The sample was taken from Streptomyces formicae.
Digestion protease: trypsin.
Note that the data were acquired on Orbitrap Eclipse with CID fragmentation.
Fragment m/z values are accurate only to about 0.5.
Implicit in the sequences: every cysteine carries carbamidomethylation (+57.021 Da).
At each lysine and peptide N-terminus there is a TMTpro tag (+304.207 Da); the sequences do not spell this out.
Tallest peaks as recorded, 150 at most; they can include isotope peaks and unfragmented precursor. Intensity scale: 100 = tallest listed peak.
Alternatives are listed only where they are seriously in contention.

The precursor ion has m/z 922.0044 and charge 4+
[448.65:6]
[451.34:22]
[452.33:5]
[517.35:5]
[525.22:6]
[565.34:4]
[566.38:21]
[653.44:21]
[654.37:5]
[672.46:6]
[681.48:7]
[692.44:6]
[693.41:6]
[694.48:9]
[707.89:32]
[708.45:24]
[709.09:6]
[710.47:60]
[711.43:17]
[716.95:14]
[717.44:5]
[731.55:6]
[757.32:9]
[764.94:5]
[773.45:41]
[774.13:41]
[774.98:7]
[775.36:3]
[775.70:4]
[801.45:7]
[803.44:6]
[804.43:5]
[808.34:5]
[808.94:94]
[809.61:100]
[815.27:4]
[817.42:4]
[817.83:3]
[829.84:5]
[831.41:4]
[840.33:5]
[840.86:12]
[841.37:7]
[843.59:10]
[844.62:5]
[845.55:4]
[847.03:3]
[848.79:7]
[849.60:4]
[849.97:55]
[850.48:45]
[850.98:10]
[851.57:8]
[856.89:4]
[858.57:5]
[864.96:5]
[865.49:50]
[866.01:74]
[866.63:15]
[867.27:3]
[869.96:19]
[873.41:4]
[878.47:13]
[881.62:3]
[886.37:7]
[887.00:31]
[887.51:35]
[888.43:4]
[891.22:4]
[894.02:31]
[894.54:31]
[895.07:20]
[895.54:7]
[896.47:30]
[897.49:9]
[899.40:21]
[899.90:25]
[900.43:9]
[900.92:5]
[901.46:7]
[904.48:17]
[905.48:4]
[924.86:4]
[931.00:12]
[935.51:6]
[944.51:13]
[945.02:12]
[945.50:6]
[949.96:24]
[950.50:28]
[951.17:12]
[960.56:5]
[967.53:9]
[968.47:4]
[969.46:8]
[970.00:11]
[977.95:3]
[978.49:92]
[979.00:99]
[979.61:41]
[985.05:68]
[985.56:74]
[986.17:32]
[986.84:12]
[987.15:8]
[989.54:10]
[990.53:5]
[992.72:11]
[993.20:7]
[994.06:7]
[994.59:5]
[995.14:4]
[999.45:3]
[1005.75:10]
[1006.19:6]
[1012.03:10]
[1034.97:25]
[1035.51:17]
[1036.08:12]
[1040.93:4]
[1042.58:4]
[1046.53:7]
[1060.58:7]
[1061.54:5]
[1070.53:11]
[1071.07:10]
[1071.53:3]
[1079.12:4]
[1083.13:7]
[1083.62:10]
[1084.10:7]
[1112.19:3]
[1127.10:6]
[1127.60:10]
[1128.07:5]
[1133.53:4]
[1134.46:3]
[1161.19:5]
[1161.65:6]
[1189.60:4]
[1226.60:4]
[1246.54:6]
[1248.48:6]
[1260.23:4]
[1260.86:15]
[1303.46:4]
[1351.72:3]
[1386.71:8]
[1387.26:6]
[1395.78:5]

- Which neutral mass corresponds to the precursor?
  3683.988 Da, i.e. (m/z − 1.00728) × 4.

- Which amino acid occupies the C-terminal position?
  K, lysine.

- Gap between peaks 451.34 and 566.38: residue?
  That is a gap of 115.04, so it matches aspartate (D) (residue mass 115.03).

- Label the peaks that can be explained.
  451.34 y1
566.38 y2
653.44 y3
710.47 y4
896.47 y5
967.53 y6
849.97 y13++
949.96 y15++
979.00 y16++
1034.97 y17++
1070.53 y18++
1127.60 y19++
517.35 b2
731.55 b4
1060.58 b8
1260.86 b10
865.49 b15++
894.02 b16++
944.51 b17++
878.47 y5-H2O
985.05 b18-H2O++
452.33 y1 iso1
654.37 y3 iso1
711.43 y4 iso1
897.49 y5 iso1
968.47 y6 iso1
1061.54 b8 iso1

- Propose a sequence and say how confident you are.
  IVTLGQGSAETAIALGTVPVGVESYAWGSDK, 99%

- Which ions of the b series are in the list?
  b2, b4, b8, b10, b15, b16 and b17.

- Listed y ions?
  y1, y2, y3, y4, y5, y6, y13, y15, y16, y17, y18 and y19.

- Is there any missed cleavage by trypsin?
  No missed cleavages.